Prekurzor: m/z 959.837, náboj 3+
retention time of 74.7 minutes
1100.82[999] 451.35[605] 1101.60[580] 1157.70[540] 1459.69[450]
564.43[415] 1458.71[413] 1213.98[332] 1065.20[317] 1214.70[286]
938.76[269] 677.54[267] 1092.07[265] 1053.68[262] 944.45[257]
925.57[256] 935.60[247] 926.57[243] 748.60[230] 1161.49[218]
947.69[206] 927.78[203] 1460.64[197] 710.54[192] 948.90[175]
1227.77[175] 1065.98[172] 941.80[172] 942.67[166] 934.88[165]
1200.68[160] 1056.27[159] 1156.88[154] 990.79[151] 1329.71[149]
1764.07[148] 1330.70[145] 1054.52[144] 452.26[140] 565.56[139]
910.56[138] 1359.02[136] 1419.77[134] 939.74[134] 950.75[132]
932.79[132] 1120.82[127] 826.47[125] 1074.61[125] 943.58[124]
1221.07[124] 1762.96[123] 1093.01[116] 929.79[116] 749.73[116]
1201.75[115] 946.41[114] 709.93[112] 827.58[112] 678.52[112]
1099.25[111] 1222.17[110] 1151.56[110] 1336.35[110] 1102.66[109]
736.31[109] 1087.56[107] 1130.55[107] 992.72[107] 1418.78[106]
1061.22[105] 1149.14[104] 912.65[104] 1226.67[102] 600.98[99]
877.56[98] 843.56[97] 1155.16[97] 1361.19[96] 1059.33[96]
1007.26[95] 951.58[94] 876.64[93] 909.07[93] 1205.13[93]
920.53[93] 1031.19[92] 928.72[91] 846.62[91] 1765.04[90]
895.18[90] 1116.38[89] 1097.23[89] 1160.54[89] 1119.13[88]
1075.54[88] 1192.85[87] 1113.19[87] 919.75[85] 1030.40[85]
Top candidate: (tmtpro)-TGEAYVQ(deam)FEEPEMANQALLK(tmtpro)
Conf.: 75%
Other possibilities: (tmtpro)-TGEAYVQFEEPEMANQALLK(tmtpro) picked at isotope +1 (10%)
The extra dalton could be deamidation or an isotope peak.
Measured neutral mass: 2876.489 Da
Assignments under the best match: 451.35: y1; 564.43: y2; 677.54: y3; 748.60: y4; 876.64: y5; 990.79: y6; 1192.85: y8; 1418.78: y10; 709.93: y10++; 912.65: y13++; 826.47: b5; 925.57: b6; 1459.69: b10; 843.56: b12++; 909.07: b13++; 944.45: b14++; 1065.20: b16++; 1100.82: b17++; 1157.70: b18++; 1213.98: b19++; 935.60: b14-H2O++; 452.26: y1 13C; 565.56: y2 13C; 678.52: y3 13C; 749.73: y4 13C; 1460.64: b10 13C

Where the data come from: The sample was obtained from Homo sapiens. HEK293T cells were subjected to Torin1 treatment or withdrawal of single amino acids, and newly synthesized proteins were labelled with azidohomoalanine, enriched on streptavidin and quantified by TMTpro 16plex. The sample: strain: HEK293T; material: cultured cells; extract: AHA-labelled newly synthesized proteins, streptavidin enrichment. The sample was digested using trypsin. Note that the data were acquired on Orbitrap Fusion Lumos with CID fragmentation. MS2 resolution: low (0.5 m/z tolerance).